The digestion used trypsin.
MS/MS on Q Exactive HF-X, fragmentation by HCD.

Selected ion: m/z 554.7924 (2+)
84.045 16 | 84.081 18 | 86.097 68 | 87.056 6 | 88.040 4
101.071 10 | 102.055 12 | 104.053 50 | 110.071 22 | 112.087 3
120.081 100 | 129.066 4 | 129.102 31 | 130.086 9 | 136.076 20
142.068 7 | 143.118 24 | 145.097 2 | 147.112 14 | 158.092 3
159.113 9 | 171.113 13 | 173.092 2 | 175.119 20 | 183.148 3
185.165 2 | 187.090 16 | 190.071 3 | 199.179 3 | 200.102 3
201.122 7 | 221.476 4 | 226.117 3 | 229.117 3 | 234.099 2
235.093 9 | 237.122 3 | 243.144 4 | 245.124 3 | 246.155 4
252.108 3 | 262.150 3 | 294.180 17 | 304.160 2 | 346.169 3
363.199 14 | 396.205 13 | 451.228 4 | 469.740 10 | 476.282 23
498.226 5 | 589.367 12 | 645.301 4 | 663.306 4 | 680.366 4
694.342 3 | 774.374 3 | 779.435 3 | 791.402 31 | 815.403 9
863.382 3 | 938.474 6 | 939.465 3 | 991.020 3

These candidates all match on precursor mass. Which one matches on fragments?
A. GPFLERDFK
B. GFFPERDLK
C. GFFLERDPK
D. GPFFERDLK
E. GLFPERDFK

Best fit: E

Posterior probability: 0.99
Annotated peaks:
- y1 +K, 147.112
- y2 +F, 294.180
- y6, 791.402
- y6²⁺, 396.205
- y7 +F, 938.474
- y7²⁺, 469.740
- b2 +GL, 171.113
- b7, 815.403
- y1-H2O, 129.102
- y1-NH3, 130.086
- y6-NH3, 774.374
- a2, 143.118
- internal PERD, 498.226
- internal PERDF, 645.301
- Imm-E-H2O, 84.045
- Imm-K-NH3, 84.081
- Imm-L/I, 86.097
- Imm-D, 88.040
- Imm-E, 102.055
- Imm-R-NH3, 112.087
- Imm-F, 120.081